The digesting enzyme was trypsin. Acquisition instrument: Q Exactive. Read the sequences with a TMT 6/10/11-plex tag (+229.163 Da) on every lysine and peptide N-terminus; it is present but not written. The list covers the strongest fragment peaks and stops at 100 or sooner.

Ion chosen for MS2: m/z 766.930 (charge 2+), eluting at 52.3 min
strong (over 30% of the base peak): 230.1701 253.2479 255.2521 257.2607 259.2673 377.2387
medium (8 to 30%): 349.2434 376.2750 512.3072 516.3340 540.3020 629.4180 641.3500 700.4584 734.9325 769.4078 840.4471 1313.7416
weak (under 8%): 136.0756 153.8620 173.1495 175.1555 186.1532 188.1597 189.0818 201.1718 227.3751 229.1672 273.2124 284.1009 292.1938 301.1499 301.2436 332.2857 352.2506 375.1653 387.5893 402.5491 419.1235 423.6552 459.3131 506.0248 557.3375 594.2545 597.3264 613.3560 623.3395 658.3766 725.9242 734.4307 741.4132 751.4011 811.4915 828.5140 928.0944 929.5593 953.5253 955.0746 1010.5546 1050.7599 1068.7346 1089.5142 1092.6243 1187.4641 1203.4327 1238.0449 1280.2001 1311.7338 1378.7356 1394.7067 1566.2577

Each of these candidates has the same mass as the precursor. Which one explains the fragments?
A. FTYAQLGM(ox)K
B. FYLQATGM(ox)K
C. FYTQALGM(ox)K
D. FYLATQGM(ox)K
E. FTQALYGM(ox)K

Candidate C, FYTQALGM(ox)K. Matched fragment ions of the b and y series: 6 for A, 5 for B, 8 for C, 5 for D and 4 for E.

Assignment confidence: confident
Assigned peaks:
mz,ion
376.2750,y1
377.2387,b1
540.3020,b2
641.3500,b3
769.4078,b4
840.4471,b5
953.5253,b6
1010.5546,b7
459.3131,y2-CH4SO
516.3340,y3-CH4SO
629.4180,y4-CH4SO
700.4584,y5-CH4SO
828.5140,y6-CH4SO
929.5593,y7-CH4SO
1092.6243,y8-CH4SO
623.3395,b3-H2O
751.4011,b4-H2O
349.2434,a1
512.3072,a2
613.3560,a3
741.4132,a4
734.9325,precursor-CH4SO(2+)
301.1499,int TQA
136.0756,imm. Y
230.1701,tag ion